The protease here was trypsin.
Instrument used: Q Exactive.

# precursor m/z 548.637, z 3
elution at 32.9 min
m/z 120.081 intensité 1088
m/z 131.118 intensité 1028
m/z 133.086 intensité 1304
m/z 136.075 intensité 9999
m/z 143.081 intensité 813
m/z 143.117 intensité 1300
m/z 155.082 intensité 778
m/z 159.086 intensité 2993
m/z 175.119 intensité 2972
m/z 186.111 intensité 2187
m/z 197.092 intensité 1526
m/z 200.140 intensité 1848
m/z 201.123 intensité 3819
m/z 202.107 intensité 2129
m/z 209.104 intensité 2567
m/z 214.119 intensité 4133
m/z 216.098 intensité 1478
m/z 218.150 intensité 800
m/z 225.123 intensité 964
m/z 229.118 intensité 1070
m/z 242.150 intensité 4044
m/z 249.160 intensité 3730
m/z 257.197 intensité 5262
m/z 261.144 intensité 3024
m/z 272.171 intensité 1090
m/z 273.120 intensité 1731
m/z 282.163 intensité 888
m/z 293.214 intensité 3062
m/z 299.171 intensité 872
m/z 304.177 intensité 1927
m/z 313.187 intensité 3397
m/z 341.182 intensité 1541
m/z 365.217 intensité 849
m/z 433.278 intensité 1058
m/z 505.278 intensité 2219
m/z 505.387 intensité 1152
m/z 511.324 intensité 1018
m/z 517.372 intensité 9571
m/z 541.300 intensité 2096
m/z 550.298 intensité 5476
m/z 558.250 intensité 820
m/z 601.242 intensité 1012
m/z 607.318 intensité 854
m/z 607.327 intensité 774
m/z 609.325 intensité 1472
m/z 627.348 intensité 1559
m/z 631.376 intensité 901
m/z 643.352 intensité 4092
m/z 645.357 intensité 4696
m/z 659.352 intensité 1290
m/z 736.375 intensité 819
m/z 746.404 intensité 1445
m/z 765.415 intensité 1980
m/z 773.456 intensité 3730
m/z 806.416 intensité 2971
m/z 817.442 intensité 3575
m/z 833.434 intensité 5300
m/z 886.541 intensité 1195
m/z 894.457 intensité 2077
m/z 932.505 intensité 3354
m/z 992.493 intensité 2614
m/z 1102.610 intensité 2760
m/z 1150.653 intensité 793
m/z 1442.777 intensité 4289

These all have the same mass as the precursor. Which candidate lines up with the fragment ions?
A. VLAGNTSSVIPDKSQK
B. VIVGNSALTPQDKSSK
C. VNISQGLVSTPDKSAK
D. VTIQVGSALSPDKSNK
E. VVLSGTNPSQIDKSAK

C, i.e. VNISQGLVSTPDKSAK. Matched fragment ions of the b and y series: 1 for A, 0 for B, 9 for C, 1 for D and 2 for E.

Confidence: confident, 99%
Matched peaks: 218.150 y2 +AK, 433.278 y4 +KS, 645.357 y6 +PD, 746.404 y7 +T, 833.434 y8 +S, 932.505 y9 +V, 1102.610 y11 +GL, 659.352 y13^2 +SQ, 214.119 b2 +VN, 200.140 y2-H2O, 201.123 y2-NH3, 627.348 y6-H2O, 607.327 y12-NH3^2, 197.092 b2-NH3, 273.120 internal SQG, 299.171 internal QGL, 341.182 internal PDK